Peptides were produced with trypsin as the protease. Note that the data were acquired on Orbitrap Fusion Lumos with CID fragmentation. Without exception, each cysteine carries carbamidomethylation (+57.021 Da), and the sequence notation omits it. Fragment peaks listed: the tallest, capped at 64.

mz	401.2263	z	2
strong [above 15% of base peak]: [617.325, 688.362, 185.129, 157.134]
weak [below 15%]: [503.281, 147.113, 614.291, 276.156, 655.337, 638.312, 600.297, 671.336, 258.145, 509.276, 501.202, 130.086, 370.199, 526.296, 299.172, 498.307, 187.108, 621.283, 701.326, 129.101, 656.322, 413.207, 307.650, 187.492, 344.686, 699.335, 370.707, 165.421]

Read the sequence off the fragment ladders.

The precursor ion at m/z 401.2263 carries charge 2+, so its neutral mass is 800.438 Da.

From a start of water plus a proton (19.018), the y ions read from the C-terminal end:
y1 147.113: +128.095 = K
y2 276.156: +129.043 = E
y4 503.281: +227.125 = a mass that would fit A + R, or L/I + N, or Q + V
y5 617.325: +114.044 = N
y6 688.362: +71.037 = A
From the last y ion up to MH+: 113.08 = L/I

b-ion series, N-terminus onward, starting at 1.007 (a proton):
b2 185.129: +184.122 = a mass that would fit A + L/I
b3 299.172: +114.043 = N
b4 413.207: +114.035 = N
b5 526.296: +113.089 = L/I
b6 655.337: +129.041 = E
Interval from the last b ion to the full peptide (MH+ less H2O): 128.10 = K

The assignment is LANNIEK, and calculation gives its mass as 800.439 Da. The steps do not tell L from I, so the letters chosen there are not shown by the ladders.

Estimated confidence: 0.99
Peak identities:
  617.325 y5
  688.362 y6
  185.129 b2
  157.134 a2
  503.281 y4
  147.113 y1
  276.156 y2
  655.337 b6
  638.312 b6-NH3
  600.297 y5-NH3
  671.336 y6-NH3
  258.145 y2-H2O
  509.276 b5-NH3
  130.086 y1-NH3
  526.296 b5
  299.172 b3
  129.101 y1-H2O
  413.207 b4
  344.686 y6^2+